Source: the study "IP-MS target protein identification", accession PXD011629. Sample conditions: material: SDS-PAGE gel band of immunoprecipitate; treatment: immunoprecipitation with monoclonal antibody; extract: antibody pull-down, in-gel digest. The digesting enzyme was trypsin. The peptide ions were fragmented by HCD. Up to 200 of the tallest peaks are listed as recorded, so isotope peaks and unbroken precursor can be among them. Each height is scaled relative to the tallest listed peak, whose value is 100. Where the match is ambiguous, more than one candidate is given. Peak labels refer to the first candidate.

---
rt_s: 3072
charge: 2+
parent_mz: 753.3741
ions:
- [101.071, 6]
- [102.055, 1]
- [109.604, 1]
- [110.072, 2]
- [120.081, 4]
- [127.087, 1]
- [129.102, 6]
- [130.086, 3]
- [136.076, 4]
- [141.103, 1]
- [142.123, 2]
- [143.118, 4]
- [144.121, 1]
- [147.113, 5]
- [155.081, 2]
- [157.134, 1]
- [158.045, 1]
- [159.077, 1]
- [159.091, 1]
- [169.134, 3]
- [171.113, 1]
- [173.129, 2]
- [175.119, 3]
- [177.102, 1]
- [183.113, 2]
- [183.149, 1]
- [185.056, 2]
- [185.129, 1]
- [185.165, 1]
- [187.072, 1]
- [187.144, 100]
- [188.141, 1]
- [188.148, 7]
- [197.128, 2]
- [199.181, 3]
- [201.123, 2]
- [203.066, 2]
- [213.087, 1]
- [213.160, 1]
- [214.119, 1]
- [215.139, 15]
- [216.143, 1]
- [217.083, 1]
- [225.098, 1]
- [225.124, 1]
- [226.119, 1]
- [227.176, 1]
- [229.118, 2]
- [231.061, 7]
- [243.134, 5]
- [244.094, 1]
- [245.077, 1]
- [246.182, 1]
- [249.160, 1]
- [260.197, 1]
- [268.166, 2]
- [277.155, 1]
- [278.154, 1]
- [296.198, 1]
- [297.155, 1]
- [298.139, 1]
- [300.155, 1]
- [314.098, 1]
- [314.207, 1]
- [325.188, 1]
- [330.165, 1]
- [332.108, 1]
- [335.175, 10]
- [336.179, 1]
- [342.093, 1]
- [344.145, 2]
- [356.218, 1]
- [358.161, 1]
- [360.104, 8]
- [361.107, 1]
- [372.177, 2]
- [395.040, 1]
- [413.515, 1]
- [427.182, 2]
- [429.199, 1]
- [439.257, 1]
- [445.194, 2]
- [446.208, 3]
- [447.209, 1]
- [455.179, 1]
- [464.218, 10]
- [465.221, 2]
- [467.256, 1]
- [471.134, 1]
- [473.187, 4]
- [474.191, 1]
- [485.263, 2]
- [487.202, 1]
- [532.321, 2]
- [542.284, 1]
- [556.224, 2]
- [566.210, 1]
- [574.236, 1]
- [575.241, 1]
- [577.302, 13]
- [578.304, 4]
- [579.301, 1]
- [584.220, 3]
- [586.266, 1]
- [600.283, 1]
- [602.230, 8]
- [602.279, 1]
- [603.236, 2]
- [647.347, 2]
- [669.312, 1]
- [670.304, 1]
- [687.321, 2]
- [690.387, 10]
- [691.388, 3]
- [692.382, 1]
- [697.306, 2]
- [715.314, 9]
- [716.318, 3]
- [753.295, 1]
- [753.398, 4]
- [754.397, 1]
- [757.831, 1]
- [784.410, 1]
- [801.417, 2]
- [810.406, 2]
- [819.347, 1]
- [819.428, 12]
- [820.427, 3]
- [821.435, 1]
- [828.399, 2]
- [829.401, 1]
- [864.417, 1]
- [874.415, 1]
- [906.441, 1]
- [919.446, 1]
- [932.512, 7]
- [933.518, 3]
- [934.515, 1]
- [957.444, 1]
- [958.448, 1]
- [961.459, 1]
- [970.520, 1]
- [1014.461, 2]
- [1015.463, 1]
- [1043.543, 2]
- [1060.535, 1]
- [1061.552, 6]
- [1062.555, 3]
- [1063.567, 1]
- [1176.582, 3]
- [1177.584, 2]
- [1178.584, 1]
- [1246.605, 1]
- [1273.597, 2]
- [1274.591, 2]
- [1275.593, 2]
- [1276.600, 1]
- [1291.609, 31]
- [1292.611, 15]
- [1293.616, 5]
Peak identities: [(175.119, "y1 +R"), (819.428, "y7"), (932.512, "y8 +L"), (1061.552, "y9 +E"), (201.123, "b2 +TV"), (445.194, "b4 +DE"), (574.236, "b5 +E"), (687.321, "b6 +L"), (801.417, "y7-H2O"), (1043.543, "y9-H2O"), (183.113, "b2-H2O"), (298.139, "b3-H2O"), (427.182, "b4-H2O"), (556.224, "b5-H2O"), (669.312, "b6-H2O"), (173.129, "a2"), (101.071, "imm(Q)"), (102.055, "imm(E)"), (575.241, "b5 isotope"), (820.427, "y7 isotope"), (821.435, "y7 2nd isotope"), (933.518, "y8 isotope"), (934.515, "y8 2nd isotope"), (1062.555, "y9 isotope"), (1063.567, "y9 2nd isotope")]
Candidates:
1. TVDEELTSAEKQR: 90%
Monoisotopic mass: 1504.7369 Da
Precursor mass error: -2.2 ppm
Matched intensity: 14%
Taxon: Zea mays
Residues whose order the peaks leave open: T1-V2, D3-E4, T7-Q12